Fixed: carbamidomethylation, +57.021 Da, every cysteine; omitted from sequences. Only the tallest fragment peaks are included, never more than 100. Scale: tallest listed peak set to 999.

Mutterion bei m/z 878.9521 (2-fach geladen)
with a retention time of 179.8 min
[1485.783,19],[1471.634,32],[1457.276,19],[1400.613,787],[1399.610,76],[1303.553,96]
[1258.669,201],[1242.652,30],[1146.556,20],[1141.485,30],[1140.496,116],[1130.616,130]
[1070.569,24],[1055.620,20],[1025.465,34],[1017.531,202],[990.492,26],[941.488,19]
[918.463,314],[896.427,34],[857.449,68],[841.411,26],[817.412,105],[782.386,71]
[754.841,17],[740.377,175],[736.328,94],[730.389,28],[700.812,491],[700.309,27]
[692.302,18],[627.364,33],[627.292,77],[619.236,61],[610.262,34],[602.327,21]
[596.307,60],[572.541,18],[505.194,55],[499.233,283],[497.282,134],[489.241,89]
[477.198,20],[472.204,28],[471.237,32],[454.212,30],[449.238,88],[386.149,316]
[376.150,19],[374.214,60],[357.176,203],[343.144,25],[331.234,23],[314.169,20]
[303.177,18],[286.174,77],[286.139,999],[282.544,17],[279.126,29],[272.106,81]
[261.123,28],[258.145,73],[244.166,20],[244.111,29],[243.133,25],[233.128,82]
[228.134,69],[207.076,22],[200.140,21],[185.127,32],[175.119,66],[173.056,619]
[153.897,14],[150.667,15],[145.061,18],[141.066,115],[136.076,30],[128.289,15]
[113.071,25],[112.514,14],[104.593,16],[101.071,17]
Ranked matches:
1) [Carbamyl]-PMNIQLVTSQIDAQR (confident)
Elemental formula: C73H125N23O25S
Mass error: -2.3 ppm
Bond coverage: 14 of 14
From protein: THO complex subunit 4 (ALYREF, Q86V81)
Position in protein: 175-189
Protein's organism: Homo sapiens
Precursor neutral mass: 1755.890 Da
Stretches of unproven order: none
Annotated peaks: {"101.071": "Imm-Q", "113.071": "a1+", "141.066": "b1+", "175.119": "y1+", "244.111": "a2+", "272.106": "b2+", "303.177": "y2+", "357.176": "int QID", "374.214": "y3+", "386.149": "b3+", "471.237": "a4+", "489.241": "y4+", "499.233": "b4+", "602.327": "y5+", "610.262": "b5-NH3+", "627.292": "b5+", "730.389": "y6+", "740.377": "b6+", "817.412": "y7+", "918.463": "y8+", "1017.531": "y9+", "1130.616": "y10+", "1258.669": "y11+"}

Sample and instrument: Sample organism: Homo sapiens. Conditions of this sample: material: cells; strain: 143B.TK- and its rho0 derivative (mixed); method: SILAC labelling, Q Exactive; silac mix: rho0 cells versus parental 143B.TK- cells. Digestion: trypsin. Which fragmentation method? HCD.